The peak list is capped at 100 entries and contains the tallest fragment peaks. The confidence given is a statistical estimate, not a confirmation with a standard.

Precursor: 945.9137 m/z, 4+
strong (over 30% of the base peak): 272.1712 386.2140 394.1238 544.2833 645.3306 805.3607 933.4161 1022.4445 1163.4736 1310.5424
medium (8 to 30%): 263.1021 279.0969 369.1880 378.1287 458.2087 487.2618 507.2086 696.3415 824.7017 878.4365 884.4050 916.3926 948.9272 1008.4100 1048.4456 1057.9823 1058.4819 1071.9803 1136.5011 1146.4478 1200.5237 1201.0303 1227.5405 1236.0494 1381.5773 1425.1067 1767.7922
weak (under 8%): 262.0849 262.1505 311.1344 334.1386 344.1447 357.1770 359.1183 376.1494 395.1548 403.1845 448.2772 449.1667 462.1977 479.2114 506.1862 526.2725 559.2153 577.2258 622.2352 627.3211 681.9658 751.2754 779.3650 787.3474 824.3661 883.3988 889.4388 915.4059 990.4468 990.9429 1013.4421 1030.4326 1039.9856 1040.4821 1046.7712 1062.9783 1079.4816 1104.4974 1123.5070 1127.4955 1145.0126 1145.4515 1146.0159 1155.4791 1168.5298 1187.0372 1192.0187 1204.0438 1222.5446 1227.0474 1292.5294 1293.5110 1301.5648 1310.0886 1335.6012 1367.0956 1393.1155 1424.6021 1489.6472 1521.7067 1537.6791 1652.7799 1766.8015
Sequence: DYDIDEKEFLDRLDEM(ox)VEQAFDDQC(cam)TGTNPR
Assignment confidence: high
Modifications: oxidation on M16 and carbamidomethylation on C25 | Elemental formula: C158H238N42O62S2 | Calculated monoisotopic mass: 3779.6203 Da | Bond coverage: 25 of 30 | From protein: Aldehyde-alcohol dehydrogenase (Cthe_0423, A3DCI2) | Residues: 822-852 | Organism: Acetivibrio thermocellus | Precursor neutral mass: 3779.626 Da | Stretches of unproven order: K7-E8, L10-L13, P30-R31
Peak assignments: 645.3306 = y6, 805.3607 = y7, 272.1712 = y2, 544.2833 = y5, 394.1238 = b3, 1163.4736 = y10, 1022.4445 = b16++, 386.2140 = y3, 1310.5424 = y11, 933.4161 = y8, 1071.9803 = b17++, 1048.4456 = y9, 1136.5011 = b18++, 1201.0303 = b19++ isotope, 916.3926 = y8-NH3, 279.0969 = b2, 487.2618 = y4, 263.1021 = int(FD), 948.9272 = b15++, 884.4050 = b14++, 1236.0494 = b20++, 1200.5237 = b19++, 824.7017 = b20+++ isotope, 1381.5773 = y12, 507.2086 = b4, 378.1287 = int(FDD), 1146.4478 = y10-NH3, 1425.1067 = b23++ isotope, 1227.5405 = b20-NH3++, 458.2087 = y8-H2O++, 1008.4100 = b8, 369.1880 = y3-NH3, 1767.7922 = b14, 359.1183 = int(DDQ), 622.2352 = b5, 627.3211 = y6-H2O, 824.3661 = b20+++, 1145.4515 = y10-H2O, 334.1386 = int(AFD), 1367.0956 = b22++, 344.1447 = int(DID), 403.1845 = y7++, 681.9658 = b16+++, 751.2754 = b6, 1013.4421 = b16-H2O++, 787.3474 = y7-H2O, 506.1862 = int(FDDQ), 479.2114 = a4, 1192.0187 = b19-NH3++, 1424.6021 = b23++, 1222.5446 = y30+++, 1293.5110 = y11-NH3, 1652.7799 = b13, 1227.0474 = b20-H2O++, 357.1770 = int(VEQ), 1030.4326 = y9-H2O, 449.1667 = int(AFDD), 1292.5294 = y11-H2O, 1155.4791 = b9, 526.2725 = y5-H2O, 262.0849 = int(C(cam)T), 915.4059 = y8-H2O, 462.1977 = int(QAFD), 1062.9783 = b17-H2O++, 1127.4955 = b18-H2O++

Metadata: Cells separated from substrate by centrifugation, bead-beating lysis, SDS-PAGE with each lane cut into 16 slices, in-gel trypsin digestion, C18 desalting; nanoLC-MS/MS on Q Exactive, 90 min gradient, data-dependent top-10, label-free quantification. Experimental condition: organism: SEM1b microbial consortium (Ruminiclostridium thermocellum, Coprothermobacter proteolyticus, Methanothermobacter thermautotrophicus and others); material: cells from culture; medium: spruce cellulose medium; time: 18 h. enzyme=trypsin. The measurements used Q Exactive as the mass spectrometer and HCD for fragmentation.